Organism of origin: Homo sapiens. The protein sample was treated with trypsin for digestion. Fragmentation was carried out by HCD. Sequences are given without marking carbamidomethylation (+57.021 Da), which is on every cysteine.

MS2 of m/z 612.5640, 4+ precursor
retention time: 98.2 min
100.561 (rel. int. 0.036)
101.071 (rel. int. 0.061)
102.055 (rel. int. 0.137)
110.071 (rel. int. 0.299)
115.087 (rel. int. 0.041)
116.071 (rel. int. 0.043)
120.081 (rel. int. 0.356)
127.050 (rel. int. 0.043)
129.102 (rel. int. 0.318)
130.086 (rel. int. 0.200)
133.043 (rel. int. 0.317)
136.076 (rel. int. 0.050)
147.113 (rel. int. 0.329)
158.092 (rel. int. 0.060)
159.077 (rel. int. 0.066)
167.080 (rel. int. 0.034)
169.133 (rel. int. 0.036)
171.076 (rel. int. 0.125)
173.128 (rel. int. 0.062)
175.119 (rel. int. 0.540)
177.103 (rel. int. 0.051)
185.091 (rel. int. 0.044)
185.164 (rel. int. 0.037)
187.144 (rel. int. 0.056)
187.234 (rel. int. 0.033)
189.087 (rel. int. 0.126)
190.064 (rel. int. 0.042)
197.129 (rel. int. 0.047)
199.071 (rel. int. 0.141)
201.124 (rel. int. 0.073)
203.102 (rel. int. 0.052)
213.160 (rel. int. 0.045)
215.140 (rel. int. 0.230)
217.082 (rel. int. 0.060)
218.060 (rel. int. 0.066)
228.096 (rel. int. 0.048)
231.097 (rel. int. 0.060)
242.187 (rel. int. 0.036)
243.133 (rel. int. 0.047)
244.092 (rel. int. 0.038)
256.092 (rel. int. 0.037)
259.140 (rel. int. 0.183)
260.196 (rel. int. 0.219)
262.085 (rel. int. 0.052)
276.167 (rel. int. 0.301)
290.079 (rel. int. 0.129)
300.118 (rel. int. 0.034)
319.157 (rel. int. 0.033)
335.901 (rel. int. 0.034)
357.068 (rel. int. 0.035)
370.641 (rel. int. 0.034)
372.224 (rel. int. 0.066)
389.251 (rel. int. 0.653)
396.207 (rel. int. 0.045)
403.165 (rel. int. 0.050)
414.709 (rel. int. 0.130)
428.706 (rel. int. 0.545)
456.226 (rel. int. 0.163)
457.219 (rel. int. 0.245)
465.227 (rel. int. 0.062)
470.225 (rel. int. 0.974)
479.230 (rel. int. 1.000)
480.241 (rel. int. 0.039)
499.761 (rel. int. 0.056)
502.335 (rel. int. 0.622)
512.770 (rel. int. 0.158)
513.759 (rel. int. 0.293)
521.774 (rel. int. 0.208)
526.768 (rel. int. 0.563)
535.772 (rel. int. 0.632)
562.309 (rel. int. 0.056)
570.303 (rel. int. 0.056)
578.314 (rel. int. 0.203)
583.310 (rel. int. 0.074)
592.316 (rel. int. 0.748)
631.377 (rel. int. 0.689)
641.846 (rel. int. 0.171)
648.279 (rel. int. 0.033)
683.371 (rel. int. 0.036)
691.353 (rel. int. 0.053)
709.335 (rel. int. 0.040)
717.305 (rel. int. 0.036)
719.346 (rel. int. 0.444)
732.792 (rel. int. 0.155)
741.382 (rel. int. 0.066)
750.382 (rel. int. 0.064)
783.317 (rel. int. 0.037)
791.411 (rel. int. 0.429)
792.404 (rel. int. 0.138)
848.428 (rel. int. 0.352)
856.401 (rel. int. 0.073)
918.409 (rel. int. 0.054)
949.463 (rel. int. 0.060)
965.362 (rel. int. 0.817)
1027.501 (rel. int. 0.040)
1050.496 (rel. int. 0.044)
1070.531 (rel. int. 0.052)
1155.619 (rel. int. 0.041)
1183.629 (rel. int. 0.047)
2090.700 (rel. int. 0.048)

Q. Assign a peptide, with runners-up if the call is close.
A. RSAQFEHTLLVTDTGCEILTR [99%]

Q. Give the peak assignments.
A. 101.071 (imm Q) | 102.055 (imm E) | 110.071 (imm H) | 120.081 (imm F) | 133.043 (imm C(cam)) | 158.092 (b3²⁺) | 159.077 (int. SA) | 173.128 (int. VT-CO) | 175.119 (y1) | 185.164 (int. LV-CO) | 187.144 (int. TL-CO) | 189.087 (int. TD-CO) | 190.064 (int. GC-CO) | 197.129 (int. TL-H2O) | 199.071 (int. TD-H2O) | 201.124 (int. VT) | 213.160 (int. LV) | 215.140 (int. TL) | 217.082 (int. TD) | 218.060 (int. GC) | 243.133 (int. EI) | 259.140 (y2-NH3) | 262.085 (int. CE-CO) | 276.167 (y2) | 290.079 (int. CE) | 372.224 (y3-NH3) | 389.251 (y3) | 396.207 (y6²⁺) | 403.165 (int. CEI) | 428.706 (b7²⁺) | 470.225 (b8-H2O²⁺) | 479.230 (b8²⁺) | 502.335 (y4) | 526.768 (b9-H2O²⁺) | 535.772 (b9²⁺) | 583.310 (b10-H2O²⁺) | 592.316 (b10²⁺) | 631.377 (y5) | 641.846 (b11²⁺) | 683.371 (b12-H2O²⁺) | 691.353 (a6) | 719.346 (b6) | 791.411 (y6) | 848.428 (y7) | 856.401 (b7) | 1070.531 (b9) | 1155.619 (a10) | 1183.629 (b10)

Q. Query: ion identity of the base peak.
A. The peak at m/z 479.230 belongs to b8²⁺, i.e. the first 8 residues (RSAQFEHT), charge 2+.

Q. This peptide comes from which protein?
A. Methionine aminopeptidase 1 (METAP1, P53582), residues 353 to 373.

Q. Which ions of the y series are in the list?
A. y1, y2, y3, y4, y5, y6 and y7.

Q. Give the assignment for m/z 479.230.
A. The ion at m/z 479.230 is b8²⁺, corresponding to the first 8 residues (RSAQFEHT), charge 2+.